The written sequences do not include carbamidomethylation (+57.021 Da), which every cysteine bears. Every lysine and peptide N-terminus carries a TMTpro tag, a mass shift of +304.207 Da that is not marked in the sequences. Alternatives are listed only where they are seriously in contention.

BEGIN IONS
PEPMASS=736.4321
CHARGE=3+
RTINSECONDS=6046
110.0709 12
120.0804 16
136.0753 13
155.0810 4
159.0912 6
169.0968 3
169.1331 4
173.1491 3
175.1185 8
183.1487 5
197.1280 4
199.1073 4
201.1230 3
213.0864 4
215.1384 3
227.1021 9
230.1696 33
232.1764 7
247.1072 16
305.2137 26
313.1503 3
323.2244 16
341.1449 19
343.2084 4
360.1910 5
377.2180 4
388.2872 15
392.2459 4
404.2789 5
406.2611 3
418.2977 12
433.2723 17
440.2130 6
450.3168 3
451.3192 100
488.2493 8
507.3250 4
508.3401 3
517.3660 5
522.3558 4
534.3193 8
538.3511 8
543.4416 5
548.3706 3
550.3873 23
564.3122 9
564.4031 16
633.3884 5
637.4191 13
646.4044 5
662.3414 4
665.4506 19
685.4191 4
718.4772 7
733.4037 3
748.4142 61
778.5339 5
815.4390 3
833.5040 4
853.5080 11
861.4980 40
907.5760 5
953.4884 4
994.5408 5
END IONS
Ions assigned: 197.1280 (IT-H2O internal) | 199.1073 (PE-CO internal) | 201.1230 (TV internal) | 215.1384 (IT internal) | 227.1021 (PE internal) | 305.2137 (intact tag) | 341.1449 (PEN internal) | 433.2723 (b1) | 440.2130 (PENV internal) | 451.3192 (y1) | 534.3193 (b2) | 564.4031 (y2) | 633.3884 (b3) | 665.4506 (y3) | 748.4142 (b4) | 778.5339 (y4) | 833.5040 (a5) | 861.4980 (b5) | 907.5760 (y5)
Ranked matches:
  QTVDIPENVEITLK | very high
Formula: C86[13C]14H169N19[15N]4O31; Monoisotopic mass: 2206.2706 Da; Bonds covered: 10 of 13

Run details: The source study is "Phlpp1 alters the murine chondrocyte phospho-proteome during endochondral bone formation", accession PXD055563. The sample analysed here came from Mus musculus. Recorded for this sample: material: chondrocytes; extract: total protein (unenriched); fraction: 12. The proteins were cleaved with trypsin. Mass spectrometer used: Orbitrap Fusion Lumos.